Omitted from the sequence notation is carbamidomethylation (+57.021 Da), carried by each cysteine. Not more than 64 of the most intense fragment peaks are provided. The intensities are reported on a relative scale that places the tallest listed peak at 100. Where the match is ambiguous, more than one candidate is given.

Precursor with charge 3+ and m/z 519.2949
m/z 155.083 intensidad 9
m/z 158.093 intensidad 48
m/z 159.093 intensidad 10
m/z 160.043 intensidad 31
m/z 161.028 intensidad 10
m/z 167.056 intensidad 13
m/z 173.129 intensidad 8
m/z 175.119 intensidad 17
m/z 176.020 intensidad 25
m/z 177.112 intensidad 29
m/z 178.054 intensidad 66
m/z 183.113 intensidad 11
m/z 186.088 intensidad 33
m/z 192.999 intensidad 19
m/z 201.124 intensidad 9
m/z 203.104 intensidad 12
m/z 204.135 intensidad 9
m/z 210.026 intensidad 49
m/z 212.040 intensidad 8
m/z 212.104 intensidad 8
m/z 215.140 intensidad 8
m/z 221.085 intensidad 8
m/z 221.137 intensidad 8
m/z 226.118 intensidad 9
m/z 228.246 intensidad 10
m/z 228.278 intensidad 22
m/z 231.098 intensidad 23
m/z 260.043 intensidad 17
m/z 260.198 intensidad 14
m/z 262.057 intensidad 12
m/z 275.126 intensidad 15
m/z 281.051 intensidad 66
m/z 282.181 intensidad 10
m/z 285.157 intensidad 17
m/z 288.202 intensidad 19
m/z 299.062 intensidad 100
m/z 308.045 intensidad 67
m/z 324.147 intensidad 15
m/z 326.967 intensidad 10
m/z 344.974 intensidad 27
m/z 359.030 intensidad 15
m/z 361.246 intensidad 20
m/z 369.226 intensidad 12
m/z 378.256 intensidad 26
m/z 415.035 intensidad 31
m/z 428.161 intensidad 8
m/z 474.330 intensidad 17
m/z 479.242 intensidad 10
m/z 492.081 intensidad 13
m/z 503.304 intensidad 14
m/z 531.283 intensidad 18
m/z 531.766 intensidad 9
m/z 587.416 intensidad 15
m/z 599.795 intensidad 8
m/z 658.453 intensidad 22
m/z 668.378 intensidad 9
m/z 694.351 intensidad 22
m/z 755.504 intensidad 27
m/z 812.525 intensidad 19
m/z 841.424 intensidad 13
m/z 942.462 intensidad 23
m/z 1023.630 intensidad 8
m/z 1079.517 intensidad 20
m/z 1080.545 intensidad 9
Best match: NAVTEAGTGPALITIK
Match probability: 0.99
Could also be: none close
PTMs: none
Precursor mass error: +0.7 ppm
Matched intensity: 22%
Cleavages seen: 9 of 15
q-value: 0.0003
Residues whose order the peaks leave open: N1-A2, T4-T8, I15-K16
Marked peaks: 158.093 a2, 186.088 b2, 226.118 int GPA, 260.198 y2, 282.181 int PAL, 285.157 b3, 361.246 y3, 378.256 y7²⁺, 474.330 y4, 587.416 y5, 658.453 y6, 755.504 y7, 812.525 y8, 1023.630 y11-H2O

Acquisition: The sample originates from Temnothorax nylanderi. The study asks how the cestode Anomotaenia brevis changes its ant intermediate host Temnothorax nylanderi, which lives longer and changes behaviour and colour when infected. Haemolymph proteomes of infected ants and uninfected ants were compared to find parasite-secreted proteins and shifts in host proteins. Digested with trypsin. These are HCD spectra acquired on Q Exactive HF.